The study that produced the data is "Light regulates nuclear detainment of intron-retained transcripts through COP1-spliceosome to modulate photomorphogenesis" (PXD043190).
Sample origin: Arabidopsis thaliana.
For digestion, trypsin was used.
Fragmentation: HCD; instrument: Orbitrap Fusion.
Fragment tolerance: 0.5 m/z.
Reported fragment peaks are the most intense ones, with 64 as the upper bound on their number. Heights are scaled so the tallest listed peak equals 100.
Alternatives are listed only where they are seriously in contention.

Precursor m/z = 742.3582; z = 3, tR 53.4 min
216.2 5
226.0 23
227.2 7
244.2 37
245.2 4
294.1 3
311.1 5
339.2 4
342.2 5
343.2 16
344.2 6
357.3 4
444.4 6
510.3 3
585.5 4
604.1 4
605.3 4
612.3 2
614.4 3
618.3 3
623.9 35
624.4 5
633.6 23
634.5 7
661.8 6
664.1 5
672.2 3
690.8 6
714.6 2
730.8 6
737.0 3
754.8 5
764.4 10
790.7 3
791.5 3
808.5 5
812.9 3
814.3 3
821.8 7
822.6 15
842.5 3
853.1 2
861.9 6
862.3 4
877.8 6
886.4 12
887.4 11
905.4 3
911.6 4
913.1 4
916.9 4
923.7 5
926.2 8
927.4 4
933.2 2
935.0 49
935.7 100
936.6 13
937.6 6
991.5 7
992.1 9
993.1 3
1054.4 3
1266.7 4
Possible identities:
* ENLPEDFDWRDHGAVTPVK	99%
Modifications: none
Formula: C99H145N27O32
Precursor error: -1.0 ppm
Bonds covered: 11 of 18
Neutral mass: 2224.053 Da
Termini: one end was not made by the enzyme
Residues whose order the peaks leave open: E1-N2, E5-D6, W9-R10, H12-G13, A14-V15, P17-K19
Annotated peaks:
216.2 5 a2
226.0 23 b2-H2O
227.2 7 ?
244.2 37 b2
245.2 4 ?
294.1 3 ?
311.1 5 ?
339.2 4 ?
342.2 5 ?
343.2 16 y3
344.2 6 ?
357.3 4 b3
444.4 6 y4
510.3 3 ?
585.5 4 ?
604.1 4 ?
605.3 4 ?
612.3 2 ?
614.4 3 y6
618.3 3 ?
623.9 35 y16 3+
624.4 5 ?
633.6 23 y11 2+
634.5 7 ?
661.8 6 ?
664.1 5 ?
672.2 3 ?
690.8 6 y12 2+
714.6 2 ?
730.8 6 ?
737.0 3 ?
754.8 5 ?
764.4 10 y13 2+
790.7 3 ?
791.5 3 y8-NH3
808.5 5 y8
812.9 3 ?
814.3 3 ?
821.8 7 ?
822.6 15 ?
842.5 3 ?
853.1 2 ?
861.9 6 ?
862.3 4 ?
877.8 6 ?
886.4 12 y15 2+
887.4 11 ?
905.4 3 ?
911.6 4 ?
913.1 4 ?
916.9 4 ?
923.7 5 y9
926.2 8 y16-H2O 2+
927.4 4 ?
933.2 2 ?
935.0 49 y16 2+
935.7 100 ?
936.6 13 ?
937.6 6 ?
991.5 7 y17 2+
992.1 9 ?
993.1 3 ?
1054.4 3 ?
1266.7 4 ?